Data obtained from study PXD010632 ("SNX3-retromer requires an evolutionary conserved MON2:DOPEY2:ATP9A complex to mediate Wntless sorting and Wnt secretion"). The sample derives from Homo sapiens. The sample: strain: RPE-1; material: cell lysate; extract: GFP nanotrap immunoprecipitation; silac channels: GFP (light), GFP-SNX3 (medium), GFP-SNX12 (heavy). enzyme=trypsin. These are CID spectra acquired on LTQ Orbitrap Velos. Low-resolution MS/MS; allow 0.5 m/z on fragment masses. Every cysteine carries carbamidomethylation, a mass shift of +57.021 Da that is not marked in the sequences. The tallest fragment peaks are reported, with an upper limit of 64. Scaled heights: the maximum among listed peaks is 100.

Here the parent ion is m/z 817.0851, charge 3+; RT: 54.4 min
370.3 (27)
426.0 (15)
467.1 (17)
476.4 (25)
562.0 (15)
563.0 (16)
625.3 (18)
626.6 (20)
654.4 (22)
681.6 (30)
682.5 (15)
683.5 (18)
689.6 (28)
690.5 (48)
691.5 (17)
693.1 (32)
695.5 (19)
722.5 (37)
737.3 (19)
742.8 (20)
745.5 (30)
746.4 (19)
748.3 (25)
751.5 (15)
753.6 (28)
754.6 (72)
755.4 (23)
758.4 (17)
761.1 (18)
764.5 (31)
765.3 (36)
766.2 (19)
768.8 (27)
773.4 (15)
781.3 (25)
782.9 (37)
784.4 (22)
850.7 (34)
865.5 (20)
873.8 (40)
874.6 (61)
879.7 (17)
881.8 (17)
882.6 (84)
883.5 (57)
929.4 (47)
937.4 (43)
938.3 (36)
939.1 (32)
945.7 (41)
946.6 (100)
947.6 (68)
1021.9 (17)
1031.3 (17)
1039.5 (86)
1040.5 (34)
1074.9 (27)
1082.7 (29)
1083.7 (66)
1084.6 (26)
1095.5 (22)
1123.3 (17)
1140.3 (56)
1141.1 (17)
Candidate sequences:
  GLNSWQQQQQQQQQPR[+10.0083]PPPR[+10.0083]	confident, 99%
Modifications: a heavy SILAC label on R16 and a heavy SILAC label on R20 | Chemical formula: C91[13C]12H161N29[15N]8O32 | Monoisotopic mass: 2448.2274 Da | Intensity explained: 28% | Bonds covered: 9 of 19 | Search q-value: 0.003 | Taxon: Homo sapiens | Neutral mass: 2448.233 Da
Peak labels: 946.6 y(15)^2 | 1039.5 y(16)^2 | 882.6 y(14)^2 | 754.6 y(12)^2 | 1140.3 y(18)^2 | 690.5 y(11)^2 | 782.9 b(13)-H2O^2 | 370.3 y(6)^2 | 476.4 y(4) | 626.6 y(10)^2 | 625.3 y(5)-NH3